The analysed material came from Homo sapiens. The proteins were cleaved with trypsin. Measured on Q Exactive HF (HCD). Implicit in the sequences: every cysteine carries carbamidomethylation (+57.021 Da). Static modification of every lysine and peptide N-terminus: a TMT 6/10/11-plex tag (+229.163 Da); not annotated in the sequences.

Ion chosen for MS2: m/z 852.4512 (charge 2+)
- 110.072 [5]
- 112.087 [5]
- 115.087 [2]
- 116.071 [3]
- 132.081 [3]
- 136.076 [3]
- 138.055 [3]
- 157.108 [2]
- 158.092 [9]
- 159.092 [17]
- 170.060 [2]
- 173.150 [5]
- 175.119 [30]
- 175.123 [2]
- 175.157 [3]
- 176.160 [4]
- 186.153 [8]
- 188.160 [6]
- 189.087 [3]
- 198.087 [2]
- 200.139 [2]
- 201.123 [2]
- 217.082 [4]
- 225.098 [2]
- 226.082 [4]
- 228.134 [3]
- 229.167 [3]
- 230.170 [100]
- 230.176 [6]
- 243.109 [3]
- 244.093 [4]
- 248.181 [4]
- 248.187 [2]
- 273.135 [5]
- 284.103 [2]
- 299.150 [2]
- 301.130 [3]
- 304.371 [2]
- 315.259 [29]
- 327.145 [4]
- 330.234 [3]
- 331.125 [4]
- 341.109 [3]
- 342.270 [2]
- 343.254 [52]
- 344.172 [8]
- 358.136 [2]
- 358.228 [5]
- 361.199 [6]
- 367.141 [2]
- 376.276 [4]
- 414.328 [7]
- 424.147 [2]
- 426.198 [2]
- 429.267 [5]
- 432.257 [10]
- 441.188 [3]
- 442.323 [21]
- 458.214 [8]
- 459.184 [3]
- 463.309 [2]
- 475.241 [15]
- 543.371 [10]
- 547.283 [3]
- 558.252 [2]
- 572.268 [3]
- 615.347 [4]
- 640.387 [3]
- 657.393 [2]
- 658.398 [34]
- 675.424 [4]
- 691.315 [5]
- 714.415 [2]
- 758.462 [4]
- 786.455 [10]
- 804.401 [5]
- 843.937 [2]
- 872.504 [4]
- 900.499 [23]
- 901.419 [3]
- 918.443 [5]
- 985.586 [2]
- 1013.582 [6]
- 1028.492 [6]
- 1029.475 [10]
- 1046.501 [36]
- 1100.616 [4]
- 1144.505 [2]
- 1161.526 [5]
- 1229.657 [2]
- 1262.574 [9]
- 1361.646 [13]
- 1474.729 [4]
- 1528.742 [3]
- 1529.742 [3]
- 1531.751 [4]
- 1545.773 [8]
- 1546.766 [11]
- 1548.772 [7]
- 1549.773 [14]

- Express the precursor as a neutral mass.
  Result 1702.888 Da; calc: (m/z − 1.00728) × 2.

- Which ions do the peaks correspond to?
  175.119 = y(1) +R | 361.199 = y(2) +W | 475.241 = y(3) +N | 691.315 = y(5) +SE | 804.401 = y(6) +I | 918.443 = y(7) +N | 1046.501 = y(8) +Q | 1161.526 = y(9) +D | 1262.574 = y(10) +T | 1361.646 = y(11) +V | 343.254 = b(1) +L | 442.323 = b(2) +V | 543.371 = b(3) +T | 658.398 = b(4) +D | 786.455 = b(5) +Q | 900.499 = b(6) +N | 1013.582 = b(7) +I | 1100.616 = b(8) +S | 1229.657 = b(9) +E | 157.108 = y(1)-H2O | 158.092 = y(1)-NH3 | 344.172 = y(2)-NH3 | 458.214 = y(3)-NH3 | 901.419 = y(7)-NH3 | 1028.492 = y(8)-H2O | 1029.475 = y(8)-NH3 | 1144.505 = y(9)-NH3 | 572.268 = y(9)-H2O++ | 640.387 = b(4)-H2O | 315.259 = a(1) | 414.328 = a(2) | 758.462 = a(5) | 872.504 = a(6) | 985.586 = a(7) | 843.937 = precursor-NH3++ | 189.087 = internal TD-CO | 200.139 = internal NI-CO | 201.123 = internal VT | 217.082 = internal TD | 228.134 = internal NI | 243.109 = internal QN | 244.093 = internal DQ | 273.135 = internal NW-CO | 301.130 = internal NW | 331.125 = internal SEN | 358.136 = internal DQN | 459.184 = internal TDQN | 112.087 = imm R-NH3 | 159.092 = imm W | 230.170 = whole tag

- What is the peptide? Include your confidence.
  {"LVTDQNISENWR": 0.99}